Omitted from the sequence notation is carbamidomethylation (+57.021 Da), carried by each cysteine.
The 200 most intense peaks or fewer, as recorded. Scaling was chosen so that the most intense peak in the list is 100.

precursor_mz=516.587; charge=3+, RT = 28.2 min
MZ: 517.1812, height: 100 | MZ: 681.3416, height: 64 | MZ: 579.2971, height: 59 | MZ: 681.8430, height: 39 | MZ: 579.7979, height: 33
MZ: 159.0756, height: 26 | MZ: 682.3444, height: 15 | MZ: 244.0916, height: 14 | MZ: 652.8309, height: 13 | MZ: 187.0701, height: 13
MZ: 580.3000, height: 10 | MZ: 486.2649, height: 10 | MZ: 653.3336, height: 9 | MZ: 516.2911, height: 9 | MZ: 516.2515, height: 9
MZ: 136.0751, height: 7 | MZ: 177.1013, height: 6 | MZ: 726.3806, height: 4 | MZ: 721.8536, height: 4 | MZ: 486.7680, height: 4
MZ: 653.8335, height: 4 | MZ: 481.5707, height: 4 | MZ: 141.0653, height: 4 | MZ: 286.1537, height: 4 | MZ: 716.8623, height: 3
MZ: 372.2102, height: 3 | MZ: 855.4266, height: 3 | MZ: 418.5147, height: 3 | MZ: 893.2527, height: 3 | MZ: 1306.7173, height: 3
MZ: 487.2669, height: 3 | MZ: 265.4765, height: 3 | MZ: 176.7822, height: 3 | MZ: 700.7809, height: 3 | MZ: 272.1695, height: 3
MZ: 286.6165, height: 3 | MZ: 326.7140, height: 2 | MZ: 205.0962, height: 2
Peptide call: DAGFGEVEVSERPR - 0.99
Modified residues: none
Elemental formula: C65H102N20O24
Monoisotopic mass: 1546.7376 Da
Matched intensity: 68%
Cleavages seen: 7 of 13
Source protein: Methyltransferase type 11 (MSMEI_2569, I7G0E7)
Location: 180-193
Precursor neutral mass: 1546.739 Da
Residues whose order the peaks leave open: G5-E6, V7-E8, V9-R12, P13-R14
Marked peaks: a2 at 159.0756, int GF-CO at 177.1013, b2 at 187.0701, int GF at 205.0962, b3 at 244.0916, y2 at 272.1695, y6²⁺ at 372.2102, y8²⁺ at 486.2649, y8²⁺ M+1 at 486.7680, y8²⁺ M+2 at 487.2669, y10²⁺ at 579.2971, y10²⁺ M+1 at 579.7979, y10²⁺ M+2 at 580.3000, y11²⁺ at 652.8309, y11²⁺ M+1 at 653.3336, y11²⁺ M+2 at 653.8335, y12²⁺ at 681.3416, y12²⁺ M+1 at 681.8430, y12²⁺ M+2 at 682.3444, y13²⁺ at 716.8623, y6-NH3 at 726.3806, y7-NH3 at 855.4266

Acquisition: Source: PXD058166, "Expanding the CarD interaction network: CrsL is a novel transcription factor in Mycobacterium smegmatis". The sample was taken from Mycolicibacterium smegmatis. Recorded for this sample: material: cells; genotype: wild type (untagged); time: stationary phase (24 h); medium: Middlebrook 7H9 with 0.2% glycerol and 0.05% Tween 80; extract: anti-FLAG immunoprecipitation eluate. The peptides result from digestion with trypsin. Instrument and fragmentation method: Orbitrap Fusion Lumos, HCD.